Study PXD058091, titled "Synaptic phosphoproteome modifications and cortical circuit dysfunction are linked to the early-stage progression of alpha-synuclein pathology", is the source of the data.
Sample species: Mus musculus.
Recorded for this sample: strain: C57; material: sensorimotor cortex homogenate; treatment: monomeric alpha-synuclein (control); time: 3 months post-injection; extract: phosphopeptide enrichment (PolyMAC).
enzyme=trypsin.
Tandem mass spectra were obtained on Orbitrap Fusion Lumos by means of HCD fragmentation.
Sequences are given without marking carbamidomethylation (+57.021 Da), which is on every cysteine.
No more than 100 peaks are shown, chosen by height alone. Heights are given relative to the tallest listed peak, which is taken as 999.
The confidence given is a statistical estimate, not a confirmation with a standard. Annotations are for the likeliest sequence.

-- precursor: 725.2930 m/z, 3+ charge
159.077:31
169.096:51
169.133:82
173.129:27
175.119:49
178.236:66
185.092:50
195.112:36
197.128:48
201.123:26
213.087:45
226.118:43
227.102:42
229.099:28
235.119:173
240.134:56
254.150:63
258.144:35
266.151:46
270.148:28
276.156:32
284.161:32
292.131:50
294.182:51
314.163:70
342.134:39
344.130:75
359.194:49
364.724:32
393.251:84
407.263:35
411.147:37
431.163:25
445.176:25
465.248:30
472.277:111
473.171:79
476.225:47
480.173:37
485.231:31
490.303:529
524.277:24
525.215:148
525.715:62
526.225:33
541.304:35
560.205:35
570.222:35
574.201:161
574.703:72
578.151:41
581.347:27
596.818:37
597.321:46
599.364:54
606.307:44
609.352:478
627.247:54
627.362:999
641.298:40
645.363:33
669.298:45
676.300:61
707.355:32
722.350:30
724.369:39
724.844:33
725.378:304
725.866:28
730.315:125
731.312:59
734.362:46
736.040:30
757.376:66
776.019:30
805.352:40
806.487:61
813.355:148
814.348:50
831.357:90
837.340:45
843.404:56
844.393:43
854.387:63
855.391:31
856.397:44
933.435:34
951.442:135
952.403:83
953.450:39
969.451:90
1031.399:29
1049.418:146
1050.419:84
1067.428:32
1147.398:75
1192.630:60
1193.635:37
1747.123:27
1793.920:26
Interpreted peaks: 276.156 = y2 | 472.277 = y4 | 1147.398 = y9 | 574.201 = y9(2+) | 159.077 = b2 | 359.194 = b4 | 831.357 = b8 | 258.144 = y2-18 | 541.304 = y5-98 | 837.340 = y7-98 | 1049.418 = y9-98 | 525.215 = y9-98(2+) | 254.150 = b3-18 | 525.715 = y9-98(2+) 13C | 574.703 = y9(2+) 13C | 1050.419 = y9-98 13C
Sequence: ASLSPMDEPVPDS[Phospho]ES[Phospho]PVEK, 0.90
PTMs: phosphorylation on S13 and phosphorylation on S15 | Molecular formula: C85H138N20O40P2S | Intensity explained: 17% | Backbone bonds with an ion: 6 of 18 | Residues the ladder does not order: A1-S2, L3-S4, P5-E8, P9-V10, P11-S15, P16-V17, E18-K19